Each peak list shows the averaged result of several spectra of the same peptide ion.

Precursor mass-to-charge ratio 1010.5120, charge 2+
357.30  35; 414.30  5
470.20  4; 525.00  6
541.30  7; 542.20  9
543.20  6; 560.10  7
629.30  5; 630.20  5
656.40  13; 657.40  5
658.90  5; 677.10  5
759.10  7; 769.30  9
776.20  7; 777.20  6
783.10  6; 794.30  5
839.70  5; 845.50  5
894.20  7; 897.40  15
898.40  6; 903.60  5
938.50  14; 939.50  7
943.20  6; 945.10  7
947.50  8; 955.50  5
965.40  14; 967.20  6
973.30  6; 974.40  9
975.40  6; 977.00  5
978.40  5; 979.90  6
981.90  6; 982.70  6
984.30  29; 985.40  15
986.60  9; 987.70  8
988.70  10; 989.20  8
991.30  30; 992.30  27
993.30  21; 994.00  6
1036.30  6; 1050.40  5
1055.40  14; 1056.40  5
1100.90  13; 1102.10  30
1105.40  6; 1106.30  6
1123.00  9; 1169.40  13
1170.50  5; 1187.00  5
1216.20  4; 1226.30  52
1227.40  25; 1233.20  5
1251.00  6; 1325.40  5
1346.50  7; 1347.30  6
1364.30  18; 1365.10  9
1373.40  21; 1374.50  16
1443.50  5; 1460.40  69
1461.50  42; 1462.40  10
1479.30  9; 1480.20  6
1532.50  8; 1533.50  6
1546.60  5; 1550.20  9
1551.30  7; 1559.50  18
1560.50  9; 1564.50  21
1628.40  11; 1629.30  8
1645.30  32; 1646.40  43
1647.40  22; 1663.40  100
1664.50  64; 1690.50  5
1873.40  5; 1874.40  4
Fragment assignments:
mz,ion
357.30,y3
470.20,y4
769.30,y7
897.40,y9
984.30,y10
1055.40,y11
1169.40,y12
1226.30,y13
1373.40,y14
1460.40,y15
1559.50,y16
1690.50,y17
560.10,b6
1036.30,b11
1123.00,b12
1364.30,b15
1479.30,b16
1550.20,b17
1663.40,b18
967.20,y10-NH3
1443.50,y15-NH3
776.20,b8-H2O
1106.30,b12-NH3
1233.20,b14-H2O
1532.50,b17-H2O
1646.40,b18-NH3
898.40,y9 M+1
985.40,y10 M+1
1056.40,y11 M+1
1170.50,y12 M+1
1227.40,y13 M+1
1374.50,y14 M+1
1461.50,y15 M+1
1480.20,b16 M+1
1551.30,b17 M+1
1560.50,y16 M+1
1647.40,b18-NH3 M+1
1664.50,b18 M+1
Proposed peptide: NGGTMVSFGNASGAIDAIPLK
Reliability: 0.99
Modified residues: none | Formula: C87H142N24O29S | Calculated mass: 2019.0095 Da | Cleavages seen: 14 of 20 | Protein match: Probable quinone oxidoreductase (zta1, O74489) | Protein positions: 229-249 | Species: Schizosaccharomyces pombe

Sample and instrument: Source species: Schizosaccharomyces pombe. Fragmentation method: CID. Expect fragment mass errors of up to 0.5 m/z.